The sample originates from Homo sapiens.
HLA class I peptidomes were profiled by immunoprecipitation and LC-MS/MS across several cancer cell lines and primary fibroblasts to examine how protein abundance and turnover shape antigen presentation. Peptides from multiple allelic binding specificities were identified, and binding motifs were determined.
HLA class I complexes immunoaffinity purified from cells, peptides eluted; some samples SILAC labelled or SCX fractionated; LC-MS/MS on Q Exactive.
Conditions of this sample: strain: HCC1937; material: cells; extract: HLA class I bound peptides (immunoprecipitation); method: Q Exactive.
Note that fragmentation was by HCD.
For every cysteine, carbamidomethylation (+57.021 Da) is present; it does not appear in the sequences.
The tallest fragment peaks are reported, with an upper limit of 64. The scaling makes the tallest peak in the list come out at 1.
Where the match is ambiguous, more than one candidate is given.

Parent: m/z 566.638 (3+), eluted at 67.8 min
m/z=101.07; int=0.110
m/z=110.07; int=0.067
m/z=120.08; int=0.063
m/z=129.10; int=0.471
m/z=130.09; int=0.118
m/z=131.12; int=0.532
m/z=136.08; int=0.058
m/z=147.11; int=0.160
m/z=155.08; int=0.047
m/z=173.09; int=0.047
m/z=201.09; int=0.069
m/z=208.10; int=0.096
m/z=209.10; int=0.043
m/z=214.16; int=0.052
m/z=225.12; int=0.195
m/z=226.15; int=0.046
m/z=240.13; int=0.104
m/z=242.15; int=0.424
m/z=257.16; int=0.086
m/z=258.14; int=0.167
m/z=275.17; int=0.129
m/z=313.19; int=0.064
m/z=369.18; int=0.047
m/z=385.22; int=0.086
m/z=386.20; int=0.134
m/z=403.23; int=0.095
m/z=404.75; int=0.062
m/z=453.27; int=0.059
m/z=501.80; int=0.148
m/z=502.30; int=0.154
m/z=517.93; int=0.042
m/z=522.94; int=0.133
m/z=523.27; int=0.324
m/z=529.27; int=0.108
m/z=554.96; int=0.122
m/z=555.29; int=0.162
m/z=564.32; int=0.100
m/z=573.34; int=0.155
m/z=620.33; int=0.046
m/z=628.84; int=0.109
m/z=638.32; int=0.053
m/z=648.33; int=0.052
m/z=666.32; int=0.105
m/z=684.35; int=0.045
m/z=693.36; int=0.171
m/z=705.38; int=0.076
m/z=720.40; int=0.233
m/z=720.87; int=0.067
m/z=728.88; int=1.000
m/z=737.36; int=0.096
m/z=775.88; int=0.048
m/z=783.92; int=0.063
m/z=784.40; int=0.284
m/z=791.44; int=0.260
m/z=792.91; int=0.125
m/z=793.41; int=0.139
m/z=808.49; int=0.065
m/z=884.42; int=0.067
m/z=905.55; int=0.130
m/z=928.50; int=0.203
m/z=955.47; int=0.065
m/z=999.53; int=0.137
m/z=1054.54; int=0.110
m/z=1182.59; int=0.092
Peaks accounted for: 147.11 y1, 275.17 y2, 403.23 y3, 502.30 y4, 573.34 y5, 720.40 y6, 791.44 y7, 928.50 y8, 999.53 y9, 564.32 y10++, 628.84 y11++, 693.36 y12++, 728.88 y13++, 792.91 y14++, 242.15 b2, 313.19 b3, 129.10 y1-H2O, 130.09 y1-NH3, 257.16 y2-H2O, 258.14 y2-NH3, 385.22 y3-H2O, 386.20 y3-NH3, 620.33 y11-NH3++, 684.35 y12-H2O++, 784.40 y14-NH3++, 225.12 b2-NH3, 214.16 a2, 173.09 int AE-CO, 201.09 int AE, 209.10 int AH, 101.07 imm. Q, 110.07 imm. H, 120.08 imm. F, 793.41 y14++ iso1
Match: LQAEEKAHAFAVQQK
Confidence: 99%
Also possible: none in contention
Molecular formula: C75H120N22O23 | Theoretical neutral mass: 1696.8897 Da | Intensity explained: 64% | Bonds covered: 14 of 14 | Observed mass: 1696.892 Da | Residues the ladder does not order: none